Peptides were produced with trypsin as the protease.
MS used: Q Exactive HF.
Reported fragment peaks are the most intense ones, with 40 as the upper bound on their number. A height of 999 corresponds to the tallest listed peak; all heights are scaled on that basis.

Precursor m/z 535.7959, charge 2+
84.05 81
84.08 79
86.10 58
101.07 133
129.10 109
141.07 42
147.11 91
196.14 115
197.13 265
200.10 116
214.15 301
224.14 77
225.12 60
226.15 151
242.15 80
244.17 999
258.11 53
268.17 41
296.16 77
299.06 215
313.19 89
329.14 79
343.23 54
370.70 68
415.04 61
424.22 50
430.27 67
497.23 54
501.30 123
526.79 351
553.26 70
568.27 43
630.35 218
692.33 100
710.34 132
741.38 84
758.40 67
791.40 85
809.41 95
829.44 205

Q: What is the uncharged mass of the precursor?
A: 1069.577 Da, calculated as (m/z − 1.00728) × 2.

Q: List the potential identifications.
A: QLAQEASVPK, probability 99%

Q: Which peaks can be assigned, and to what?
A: 84.05 = imm. E-H2O | 84.08 = imm. K-NH3 | 86.10 = imm. L/I | 101.07 = a1 | 129.10 = y1-H2O | 147.11 = y1 | 197.13 = internal VP | 200.10 = internal AQ | 214.15 = a2 | 224.14 = b2-H2O | 225.12 = b2-NH3 | 226.15 = y2-H2O | 242.15 = b2 | 244.17 = y2 | 258.11 = internal QE | 296.16 = b3-NH3 | 313.19 = b3 | 329.14 = internal AQE | 343.23 = y3 | 370.70 = y7-H2O^2+ | 424.22 = b4-NH3 | 430.27 = y4 | 501.30 = y5 | 526.79 = precursor-H2O^2+ | 553.26 = b5-NH3 | 630.35 = y6 | 710.34 = b7-H2O | 741.38 = y7-NH3 | 758.40 = y7 | 809.41 = b8-H2O | 829.44 = y8

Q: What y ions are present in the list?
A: y1, y2, y3, y4, y5, y6, y7 and y8.